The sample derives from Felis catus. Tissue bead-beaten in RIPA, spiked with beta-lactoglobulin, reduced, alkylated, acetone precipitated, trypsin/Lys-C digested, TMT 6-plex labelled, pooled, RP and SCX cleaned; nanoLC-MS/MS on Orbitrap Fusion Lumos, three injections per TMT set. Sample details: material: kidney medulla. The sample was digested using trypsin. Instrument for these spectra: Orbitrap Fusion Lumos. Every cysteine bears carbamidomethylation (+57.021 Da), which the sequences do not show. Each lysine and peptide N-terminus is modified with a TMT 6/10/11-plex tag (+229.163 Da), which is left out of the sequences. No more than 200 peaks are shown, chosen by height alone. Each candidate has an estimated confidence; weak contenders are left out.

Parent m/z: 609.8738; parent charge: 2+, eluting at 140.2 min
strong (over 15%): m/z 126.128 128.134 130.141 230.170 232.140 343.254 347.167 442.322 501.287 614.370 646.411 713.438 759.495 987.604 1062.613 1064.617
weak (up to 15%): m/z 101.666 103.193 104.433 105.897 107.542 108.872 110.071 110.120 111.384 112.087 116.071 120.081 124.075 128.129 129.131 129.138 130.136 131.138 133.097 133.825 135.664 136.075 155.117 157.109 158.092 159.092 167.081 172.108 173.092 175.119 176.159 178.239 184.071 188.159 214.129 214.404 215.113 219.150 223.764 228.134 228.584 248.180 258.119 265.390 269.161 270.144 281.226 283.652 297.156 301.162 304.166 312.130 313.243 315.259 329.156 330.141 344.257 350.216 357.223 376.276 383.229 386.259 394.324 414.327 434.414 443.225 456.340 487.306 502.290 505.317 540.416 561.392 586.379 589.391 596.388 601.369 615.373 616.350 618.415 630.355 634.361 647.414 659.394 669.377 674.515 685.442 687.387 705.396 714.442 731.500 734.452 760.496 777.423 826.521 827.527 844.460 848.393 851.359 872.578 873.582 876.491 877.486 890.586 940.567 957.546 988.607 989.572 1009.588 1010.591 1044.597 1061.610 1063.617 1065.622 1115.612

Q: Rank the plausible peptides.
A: LVFGILN(+0.98)GR
Confidence in the match: very strong, 99%

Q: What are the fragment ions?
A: imm. R-NH3 at 112.087, imm. F at 120.081, tag reporter at 126.128, tag reporter at 128.129, tag reporter at 128.134, tag reporter at 129.131, tag reporter at 129.138, tag reporter at 130.136, tag reporter at 130.141, tag reporter at 131.138, y1-H2O+ at 157.109, y1-NH3+ at 158.092, y1+ at 175.119, y2-H2O+ at 214.129, y2-NH3+ at 215.113, intact tag at 230.170, y2+ at 232.140, int(VFG) at 304.166, a1+ at 315.259, y3-H2O+ at 329.156, y3-NH3+ at 330.141, b1+ at 343.254, b1+ M+1 at 344.257, y3+ at 347.167, a2+ at 414.327, b2+ at 442.322, y4-NH3+ at 443.225, a3+ at 561.392, b3+ at 589.391, a4+ at 618.415, y6+ at 630.355, b4+ at 646.411, b4+ M+1 at 647.414, a5+ at 731.500, b5+ at 759.495, b5+ M+1 at 760.496, y7+ at 777.423, b6+ at 872.578, b6+ M+1 at 873.582, y8+ at 876.491, b7+ at 987.604, b7+ M+1 at 988.607

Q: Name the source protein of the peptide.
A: Purine nucleoside phosphorylase (PNP, A0ABI7XWD4), residues 82 to 90.

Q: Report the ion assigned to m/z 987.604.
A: That peak, m/z 987.604, is b7+: the first 7 residues (LVFGILN), charge 1+.

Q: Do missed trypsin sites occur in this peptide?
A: No.